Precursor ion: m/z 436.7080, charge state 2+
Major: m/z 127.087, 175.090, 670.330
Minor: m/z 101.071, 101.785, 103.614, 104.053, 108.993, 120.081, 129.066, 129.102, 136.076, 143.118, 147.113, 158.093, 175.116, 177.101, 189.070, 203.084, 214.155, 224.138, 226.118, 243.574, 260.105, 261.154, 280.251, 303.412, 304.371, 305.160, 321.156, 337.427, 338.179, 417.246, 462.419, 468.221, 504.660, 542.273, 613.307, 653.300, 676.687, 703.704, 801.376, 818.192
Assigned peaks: y1 +R at 175.116, y2 +Y at 338.179, y4 +GF at 542.273, y5 +A at 613.307, y6 +G at 670.330, y7 +M at 801.376, b2 +AM at 203.084, b3 +G at 260.105, y1-NH3 at 158.093, y2-NH3 at 321.156, y3-NH3 at 468.221, y6-NH3 at 653.300, a2 at 175.090, int GA-CO at 101.071, int GA at 129.066, int MG at 189.070, imm. M at 104.053, imm. F at 120.081, imm. Y at 136.076
First choice: AMGAGFYR, 99%
Mods: none
Theoretical neutral mass: 871.4011 Da
Mass error: +0.4 ppm
Bond coverage: 6 of 7
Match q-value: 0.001
Observed mass: 871.401 Da
Residues whose order the peaks leave open: G5-F6

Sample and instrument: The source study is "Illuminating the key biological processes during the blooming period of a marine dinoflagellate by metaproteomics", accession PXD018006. Sample origin: Prorocentrum donghaiense. Sample conditions: material: cells (field phytoplankton); setting: coastal sea, dinoflagellate bloom area; extract: tryptic peptides, high-pH reversed-phase fraction. The protease used was trypsin. The measurements used Q Exactive HF as the mass spectrometer and HCD for fragmentation.